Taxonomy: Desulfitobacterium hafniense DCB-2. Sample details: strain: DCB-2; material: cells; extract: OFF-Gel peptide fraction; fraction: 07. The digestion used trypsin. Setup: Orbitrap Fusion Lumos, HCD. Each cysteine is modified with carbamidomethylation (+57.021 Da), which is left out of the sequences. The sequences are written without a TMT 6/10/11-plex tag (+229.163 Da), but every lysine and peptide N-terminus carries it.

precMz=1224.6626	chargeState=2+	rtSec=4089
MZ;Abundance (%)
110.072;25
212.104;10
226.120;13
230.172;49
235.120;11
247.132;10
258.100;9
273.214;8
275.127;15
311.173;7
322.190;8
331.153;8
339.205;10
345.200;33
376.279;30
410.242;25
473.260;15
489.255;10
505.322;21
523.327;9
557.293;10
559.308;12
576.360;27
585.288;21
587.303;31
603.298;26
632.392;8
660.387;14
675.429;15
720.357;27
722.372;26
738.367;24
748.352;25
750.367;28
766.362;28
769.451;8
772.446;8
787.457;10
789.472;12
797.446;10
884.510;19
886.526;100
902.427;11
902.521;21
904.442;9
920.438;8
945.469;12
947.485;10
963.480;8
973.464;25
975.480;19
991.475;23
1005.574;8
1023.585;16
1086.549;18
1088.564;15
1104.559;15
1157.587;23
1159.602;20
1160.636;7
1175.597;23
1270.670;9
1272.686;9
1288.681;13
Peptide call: DQNYP[Oxidation]GAIAIHHPNVAEK
Confidence: 65%
Competing matches: none of these - 35%
Peak assignments:
y1 +K 376.28
y2 +E 505.32
y3 +A 576.36
y4 +V 675.43
y5 +N 789.47
y6 +P 886.53
y7 +H 1023.59
y8 +H 1160.64
b1 +D 345.20
b2 +Q 473.26
b3 +N 587.30
b4 +Y 750.37
b6 +P[Oxidation]G 920.44
b7 +A 991.48
b8 +I 1104.56
b9 +A 1175.60
b10 +I 1288.68
y5-17 772.45
y7-18 1005.57
b6-18 902.43
b7-18 973.46
b8-18 1086.55
b9-18 1157.59
b10-18 1270.67
a3 559.31
a4 722.37
a7 963.48
internal PN 212.10
internal HP 235.12
internal HH-28 247.13
internal HH 275.13
internal PNV 311.17
internal AIH 322.19
Imm-H 110.07
tag ion 230.17